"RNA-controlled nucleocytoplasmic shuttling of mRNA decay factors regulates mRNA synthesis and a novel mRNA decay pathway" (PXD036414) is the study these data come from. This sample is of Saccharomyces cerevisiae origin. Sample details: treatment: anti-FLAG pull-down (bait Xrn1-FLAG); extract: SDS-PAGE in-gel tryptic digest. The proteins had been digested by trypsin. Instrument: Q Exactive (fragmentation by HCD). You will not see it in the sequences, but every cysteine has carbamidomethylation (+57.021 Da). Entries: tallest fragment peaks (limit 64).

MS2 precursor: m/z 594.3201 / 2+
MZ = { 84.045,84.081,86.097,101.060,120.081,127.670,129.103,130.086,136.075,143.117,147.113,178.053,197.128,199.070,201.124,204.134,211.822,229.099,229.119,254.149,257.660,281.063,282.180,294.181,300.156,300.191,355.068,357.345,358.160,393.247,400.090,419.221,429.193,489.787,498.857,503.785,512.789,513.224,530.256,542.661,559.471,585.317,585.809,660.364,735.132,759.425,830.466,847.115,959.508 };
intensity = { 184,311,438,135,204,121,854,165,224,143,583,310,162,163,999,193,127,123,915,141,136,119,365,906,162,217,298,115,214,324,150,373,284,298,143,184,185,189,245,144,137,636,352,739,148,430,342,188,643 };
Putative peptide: VEEAVLQSQGK
Confidence: 0.99
Chemical formula: C50H86N14O19; Monoisotopic mass: 1186.6194 Da; Error: +5.3 ppm; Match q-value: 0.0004; From protein: Nuclear GTP-binding protein NUG1 (NUG1, P40010); Protein positions: 196-206; Organism: Saccharomyces cerevisiae; Neutral mass: 1186.626 Da
Labelled peaks: a2+ (201.124), b2+ (229.119), y1-H2O+ (129.103), y6+ (660.364), y9+ (959.508), precursor-H2O++ (585.317), y1+ (147.113), imm. L/I (86.097), y7+ (759.425), y4+ (419.221), precursor-NH3++ (585.809), y8+ (830.466), imm. K-NH3 (84.081), b4+ (429.193), y5-NH3+ (530.256), b3+ (358.160), y2+ (204.134), imm. E-H2O (84.045), y1-NH3+ (130.086), internal-EAV (300.156)